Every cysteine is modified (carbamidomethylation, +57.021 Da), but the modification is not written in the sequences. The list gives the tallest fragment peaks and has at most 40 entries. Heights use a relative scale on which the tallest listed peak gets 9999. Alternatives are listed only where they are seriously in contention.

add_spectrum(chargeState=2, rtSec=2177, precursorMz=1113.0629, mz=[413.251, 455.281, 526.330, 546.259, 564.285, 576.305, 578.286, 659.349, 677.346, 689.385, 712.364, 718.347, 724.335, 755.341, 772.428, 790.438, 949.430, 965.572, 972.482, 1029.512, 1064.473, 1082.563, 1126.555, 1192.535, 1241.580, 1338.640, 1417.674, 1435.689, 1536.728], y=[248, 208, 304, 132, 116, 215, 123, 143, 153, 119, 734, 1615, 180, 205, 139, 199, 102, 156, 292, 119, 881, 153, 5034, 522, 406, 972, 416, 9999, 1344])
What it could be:
* LIVEAYTPPDPGPYPQDQPK | 0.99
Formula: C103H153N23O32
Calculated mass: 2224.1052 Da
Backbone bonds with an ion: 10 of 19
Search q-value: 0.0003
Precursor neutral mass: 2224.111 Da
Order taken from the database: L1-E4, P13-Y14, P15-K20
What each peak is:
1435.689 y13+
1126.555 y10+
718.347 y13++
1536.728 y14+
1338.640 y12+
712.364 y6+
1417.674 y13-H2O+
1241.580 y11+
526.330 b5+
972.482 y8+
455.281 b4+
790.438 b7+
772.428 b7-H2O+
1029.512 y9+
689.385 b6+

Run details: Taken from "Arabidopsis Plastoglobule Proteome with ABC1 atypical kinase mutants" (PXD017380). Organism of origin: Arabidopsis thaliana. Recorded for this sample: strain: Col-0; time: 2.5 weeks growth; medium: soil, 16 hour photoperiod. For digestion, trypsin was used. The mass spectrometer used for acquisition was Q Exactive.